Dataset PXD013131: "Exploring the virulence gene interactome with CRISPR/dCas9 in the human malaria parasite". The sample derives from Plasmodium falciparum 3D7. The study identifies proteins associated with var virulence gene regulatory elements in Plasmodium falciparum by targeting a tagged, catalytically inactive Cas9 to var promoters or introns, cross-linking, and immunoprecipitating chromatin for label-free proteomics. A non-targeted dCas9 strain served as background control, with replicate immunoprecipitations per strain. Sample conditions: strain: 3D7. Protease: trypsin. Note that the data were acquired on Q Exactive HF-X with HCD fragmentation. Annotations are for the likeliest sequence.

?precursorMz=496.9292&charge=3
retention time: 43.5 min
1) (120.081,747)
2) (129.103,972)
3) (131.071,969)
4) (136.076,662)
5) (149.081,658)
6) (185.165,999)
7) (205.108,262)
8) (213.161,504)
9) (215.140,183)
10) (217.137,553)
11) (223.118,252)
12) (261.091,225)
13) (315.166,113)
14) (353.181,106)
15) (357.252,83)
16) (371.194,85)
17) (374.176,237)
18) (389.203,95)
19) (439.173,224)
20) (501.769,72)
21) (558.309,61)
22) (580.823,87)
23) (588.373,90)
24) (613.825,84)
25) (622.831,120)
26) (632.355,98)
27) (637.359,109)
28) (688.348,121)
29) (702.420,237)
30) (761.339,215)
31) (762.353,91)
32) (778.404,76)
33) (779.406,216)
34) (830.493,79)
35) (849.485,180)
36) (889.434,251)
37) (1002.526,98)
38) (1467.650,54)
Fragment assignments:
* 129.103 = y1-H2O+
* 217.137 = a2+
* 889.434 = y8+
* 374.176 = b3+
* 761.339 = y7+
* 688.348 = y12++
* 622.831 = y11++
* 1002.526 = y9+
* 613.825 = y11-H2O++
* 501.769 = y9++
* 558.309 = y10++
Candidate: IMELLKDNDGNVK
Match confidence: 99%
Monoisotopic mass: 1487.7654 Da; Error: +0.3 ppm; Explained intensity: 27%; Cleavages seen: 6 of 12; Source protein: Leucine-rich repeat protein (PF3D7_0612200, C6KSW6); Position in protein: 1720-1732; Organism: Plasmodium falciparum; Precursor neutral mass: 1487.766 Da